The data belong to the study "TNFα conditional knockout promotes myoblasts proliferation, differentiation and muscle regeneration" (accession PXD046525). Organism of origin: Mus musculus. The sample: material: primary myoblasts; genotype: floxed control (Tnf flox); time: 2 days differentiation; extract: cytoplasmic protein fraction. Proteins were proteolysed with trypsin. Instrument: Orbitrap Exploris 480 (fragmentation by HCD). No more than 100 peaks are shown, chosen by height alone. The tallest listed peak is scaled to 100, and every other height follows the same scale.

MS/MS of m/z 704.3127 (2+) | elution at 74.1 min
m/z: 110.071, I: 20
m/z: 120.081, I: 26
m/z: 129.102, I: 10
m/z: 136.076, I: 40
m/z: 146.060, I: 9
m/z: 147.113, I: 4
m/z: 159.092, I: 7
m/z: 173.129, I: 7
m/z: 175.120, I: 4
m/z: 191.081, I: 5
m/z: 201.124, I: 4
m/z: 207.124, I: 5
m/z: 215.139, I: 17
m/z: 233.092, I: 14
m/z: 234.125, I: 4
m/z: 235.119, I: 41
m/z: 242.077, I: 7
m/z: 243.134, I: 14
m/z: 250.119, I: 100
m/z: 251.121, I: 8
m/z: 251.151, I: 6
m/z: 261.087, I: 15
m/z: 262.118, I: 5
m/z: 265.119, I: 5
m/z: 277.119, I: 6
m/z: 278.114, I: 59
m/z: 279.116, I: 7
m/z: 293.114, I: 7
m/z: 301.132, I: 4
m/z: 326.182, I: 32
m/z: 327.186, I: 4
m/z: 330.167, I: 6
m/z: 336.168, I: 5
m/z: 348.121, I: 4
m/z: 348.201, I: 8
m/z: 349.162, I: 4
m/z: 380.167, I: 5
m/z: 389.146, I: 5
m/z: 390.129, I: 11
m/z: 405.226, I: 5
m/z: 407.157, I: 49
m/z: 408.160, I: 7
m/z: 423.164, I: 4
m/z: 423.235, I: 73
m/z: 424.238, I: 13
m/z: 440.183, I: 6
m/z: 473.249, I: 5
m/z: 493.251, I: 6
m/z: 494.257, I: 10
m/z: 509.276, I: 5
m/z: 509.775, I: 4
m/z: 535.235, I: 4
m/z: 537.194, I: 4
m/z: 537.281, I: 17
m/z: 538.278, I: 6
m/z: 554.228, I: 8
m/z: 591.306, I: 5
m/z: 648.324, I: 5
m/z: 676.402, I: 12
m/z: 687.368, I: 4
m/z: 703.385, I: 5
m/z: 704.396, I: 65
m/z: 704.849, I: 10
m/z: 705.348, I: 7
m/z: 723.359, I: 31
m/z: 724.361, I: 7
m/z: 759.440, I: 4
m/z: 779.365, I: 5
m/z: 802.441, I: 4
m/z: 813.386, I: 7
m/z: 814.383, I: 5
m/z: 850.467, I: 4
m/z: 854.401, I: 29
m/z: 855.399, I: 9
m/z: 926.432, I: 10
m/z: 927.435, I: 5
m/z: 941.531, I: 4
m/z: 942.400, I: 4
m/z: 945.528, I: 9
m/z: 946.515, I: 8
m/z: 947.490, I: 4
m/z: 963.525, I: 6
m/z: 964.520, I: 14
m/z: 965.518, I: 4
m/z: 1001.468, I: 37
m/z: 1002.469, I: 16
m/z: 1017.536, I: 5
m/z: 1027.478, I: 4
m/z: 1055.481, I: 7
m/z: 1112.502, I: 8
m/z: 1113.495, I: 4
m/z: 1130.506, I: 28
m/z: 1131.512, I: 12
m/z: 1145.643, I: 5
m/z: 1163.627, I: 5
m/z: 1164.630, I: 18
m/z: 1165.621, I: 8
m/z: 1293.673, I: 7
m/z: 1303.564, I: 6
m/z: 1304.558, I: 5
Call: NYEFMWNPHLG
How sure: 0.99
Modifications: none; Monoisotopic mass: 1406.6078 Da; Precursor mass error: +2.2 ppm; Share of listed intensity explained: 63%; Cleavages seen: 7 of 10; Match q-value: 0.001; Precursor neutral mass: 1406.611 Da; Cleavage: one end was not made by the enzyme
Marked peaks: a2 at 250.119, y4 at 423.235, b2 at 278.114, b3 at 407.157, internal-PH at 235.119, Y immonium at 136.076, y8 at 1001.468, y3 at 326.182, y6 at 723.359, y7 at 854.401, y9 at 1130.506, F immonium at 120.081, H immonium at 110.071, y5 at 537.281, y8 iso1 at 1002.469, b2-NH3 at 261.087, y4 iso1 at 424.238, y9 iso1 at 1131.512, b3-NH3 at 390.129, y7 iso1 at 855.399, b4 at 554.228, internal-PHL at 348.201, internal-FM-CO at 251.121, y9-H2O at 1112.502, internal-YE at 293.114, internal-FM at 279.116, W immonium at 159.092, internal-EFM at 408.160, y6 iso1 at 724.361, internal-YEF at 440.183, internal-HL at 251.151, internal-EF at 277.119, b3-H2O at 389.146, y4-H2O at 405.226, internal-PH-CO at 207.124, internal-YE-CO at 265.119, internal-WN at 301.132, y3 iso1 at 327.186, b4-NH3 at 537.194, internal-NPH at 349.162